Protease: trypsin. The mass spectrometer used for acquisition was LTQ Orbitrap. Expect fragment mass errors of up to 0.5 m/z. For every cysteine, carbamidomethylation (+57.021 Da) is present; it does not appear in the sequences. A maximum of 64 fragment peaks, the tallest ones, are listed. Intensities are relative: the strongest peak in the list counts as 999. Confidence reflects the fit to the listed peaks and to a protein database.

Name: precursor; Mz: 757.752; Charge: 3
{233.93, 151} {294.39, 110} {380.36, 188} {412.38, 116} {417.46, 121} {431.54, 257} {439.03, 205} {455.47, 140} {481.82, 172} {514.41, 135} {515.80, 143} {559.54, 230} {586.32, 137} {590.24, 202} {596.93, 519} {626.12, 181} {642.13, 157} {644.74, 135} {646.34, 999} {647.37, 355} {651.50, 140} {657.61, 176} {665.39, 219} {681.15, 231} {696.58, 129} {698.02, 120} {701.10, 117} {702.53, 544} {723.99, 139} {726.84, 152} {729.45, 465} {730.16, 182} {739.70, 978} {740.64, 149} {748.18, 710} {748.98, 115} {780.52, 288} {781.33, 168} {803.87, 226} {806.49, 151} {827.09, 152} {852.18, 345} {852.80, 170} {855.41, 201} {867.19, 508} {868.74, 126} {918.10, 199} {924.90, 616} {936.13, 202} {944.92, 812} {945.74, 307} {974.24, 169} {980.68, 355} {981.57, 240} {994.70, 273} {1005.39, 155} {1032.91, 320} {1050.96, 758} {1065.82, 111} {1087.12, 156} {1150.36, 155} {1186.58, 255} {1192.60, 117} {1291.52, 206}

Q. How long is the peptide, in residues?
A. The peptide is 21 residues long.

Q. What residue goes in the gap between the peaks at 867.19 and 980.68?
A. The peaks are 113.49 apart, matching leucine or isoleucine (L/I) with residue mass 113.08.

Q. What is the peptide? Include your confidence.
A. VALVDAADRPLAVLSDIEIYK [near certain, 99%]

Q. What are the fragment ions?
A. 596.93 b12++, 646.34 b13++, 665.39 y5, 681.15 y12++, 780.52 y6, 781.33 y6 13C, 803.87 b16++, 852.18 y15++, 867.19 y7, 924.90 b18++, 944.92 y17++, 980.68 y8, 994.70 y18++, 1050.96 y19++, 1192.60 b12

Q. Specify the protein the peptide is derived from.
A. sulfate adenylyltransferase (LOC_Os03g53230, Q84MN8), residues 165 to 185 (shared; other genes: 1).